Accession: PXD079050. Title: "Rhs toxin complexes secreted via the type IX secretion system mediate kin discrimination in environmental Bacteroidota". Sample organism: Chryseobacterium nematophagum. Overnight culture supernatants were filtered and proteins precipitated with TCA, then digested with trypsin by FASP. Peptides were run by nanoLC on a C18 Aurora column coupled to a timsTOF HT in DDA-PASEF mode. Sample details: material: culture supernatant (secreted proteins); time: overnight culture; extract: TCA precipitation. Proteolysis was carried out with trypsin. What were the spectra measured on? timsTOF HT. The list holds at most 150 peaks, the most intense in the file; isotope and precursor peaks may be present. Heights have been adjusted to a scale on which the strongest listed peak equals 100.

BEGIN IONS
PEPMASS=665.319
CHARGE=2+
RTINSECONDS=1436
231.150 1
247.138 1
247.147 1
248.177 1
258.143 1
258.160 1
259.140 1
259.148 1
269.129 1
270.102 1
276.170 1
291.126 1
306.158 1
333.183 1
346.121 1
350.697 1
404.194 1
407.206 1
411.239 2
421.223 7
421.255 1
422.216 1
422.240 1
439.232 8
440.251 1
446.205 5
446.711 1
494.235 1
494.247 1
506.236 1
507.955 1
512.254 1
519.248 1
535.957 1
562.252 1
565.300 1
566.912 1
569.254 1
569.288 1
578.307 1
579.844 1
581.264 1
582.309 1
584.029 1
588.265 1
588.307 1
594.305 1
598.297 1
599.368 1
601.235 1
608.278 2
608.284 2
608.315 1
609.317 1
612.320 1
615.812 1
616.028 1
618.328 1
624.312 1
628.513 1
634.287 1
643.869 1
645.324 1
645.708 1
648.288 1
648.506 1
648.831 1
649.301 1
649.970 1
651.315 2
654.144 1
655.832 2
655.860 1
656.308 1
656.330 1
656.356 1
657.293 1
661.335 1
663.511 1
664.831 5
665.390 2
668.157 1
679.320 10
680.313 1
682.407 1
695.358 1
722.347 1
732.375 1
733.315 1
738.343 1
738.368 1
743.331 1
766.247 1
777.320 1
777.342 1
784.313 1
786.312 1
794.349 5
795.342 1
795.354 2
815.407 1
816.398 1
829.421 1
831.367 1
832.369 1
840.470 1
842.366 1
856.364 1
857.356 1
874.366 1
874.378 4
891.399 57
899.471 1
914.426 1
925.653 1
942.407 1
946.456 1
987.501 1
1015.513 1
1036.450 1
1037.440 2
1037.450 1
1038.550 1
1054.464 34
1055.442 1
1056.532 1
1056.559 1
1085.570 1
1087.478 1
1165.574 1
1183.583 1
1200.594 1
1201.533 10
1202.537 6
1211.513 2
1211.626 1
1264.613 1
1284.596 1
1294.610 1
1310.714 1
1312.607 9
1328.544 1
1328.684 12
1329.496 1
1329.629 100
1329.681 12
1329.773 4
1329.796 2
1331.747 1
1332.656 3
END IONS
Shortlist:
#1 KFYPDANSTMR 0.99
PTMs: none
Cleavages seen: 9 of 10
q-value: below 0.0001
Peak annotations: 1329.629 (p) | 891.399 (y8) | 1054.464 (y9) | 679.320 (y6) | 1201.533 (y10) | 439.232 (b3) | 421.223 (b3-H2O) | 1202.537 (y10 isotope) | 794.349 (y7) | 446.205 (y8^2) | 874.378 (y8-NH3) | 651.315 (b5) | 608.284 (y5) | 411.239 (a3) | 1037.440 (y9-NH3) | 795.354 (y7 isotope) | 258.160 (b2-H2O) | 407.206 (y3) | 276.170 (b2) | 248.177 (a2) | 656.308 (p-H2O^2) | 494.235 (y4) | 446.711 (y8^2 isotope) | 306.158 (y2) | 259.148 (b2-NH3) | 569.254 (b10-H2O^2) | 777.320 (y7-NH3) | 722.347 (b6) | 1036.450 (y9-H2O) | 634.287 (b5-NH3)